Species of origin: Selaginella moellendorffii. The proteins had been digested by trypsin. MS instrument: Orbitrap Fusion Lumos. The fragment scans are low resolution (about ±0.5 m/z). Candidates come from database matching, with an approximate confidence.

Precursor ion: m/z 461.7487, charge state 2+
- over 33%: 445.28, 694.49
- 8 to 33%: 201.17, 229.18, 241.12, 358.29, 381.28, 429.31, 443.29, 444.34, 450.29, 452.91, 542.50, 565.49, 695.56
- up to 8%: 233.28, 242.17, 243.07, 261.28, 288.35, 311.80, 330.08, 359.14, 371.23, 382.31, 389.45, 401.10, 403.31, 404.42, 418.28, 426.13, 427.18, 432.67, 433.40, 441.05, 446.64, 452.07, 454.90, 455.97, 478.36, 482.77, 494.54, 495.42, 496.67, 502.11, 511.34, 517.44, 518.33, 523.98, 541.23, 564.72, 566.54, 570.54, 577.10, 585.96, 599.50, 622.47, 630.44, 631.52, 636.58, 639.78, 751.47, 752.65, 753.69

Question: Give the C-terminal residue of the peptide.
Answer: Lysine (K).

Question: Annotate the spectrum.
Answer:
- 381.28: y3 +FSK
- 565.49: y5 +AI
- 694.49: y6 +E
- 229.18: b2 +DL
- 358.29: b3 +E
- 429.31: b4 +A
- 542.50: b5 +I
- 201.17: a2
- 452.91: precursor-H2O^2+
- 359.14: b3 M+1
- 382.31: y3 M+1
- 566.54: y5 M+1
- 695.56: y6 M+1

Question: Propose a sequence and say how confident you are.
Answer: DLEAIFSK
Probability: 0.95

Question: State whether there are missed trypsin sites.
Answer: There are none.

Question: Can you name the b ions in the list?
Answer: b2, b3, b4 and b5.

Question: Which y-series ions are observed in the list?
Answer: y3, y5 and y6.

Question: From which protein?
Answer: CCHC-type domain-containing protein (SELMODRAFT_415978, D8RXP6), residues 24 to 31 (other genes whose proteins hold it: 1).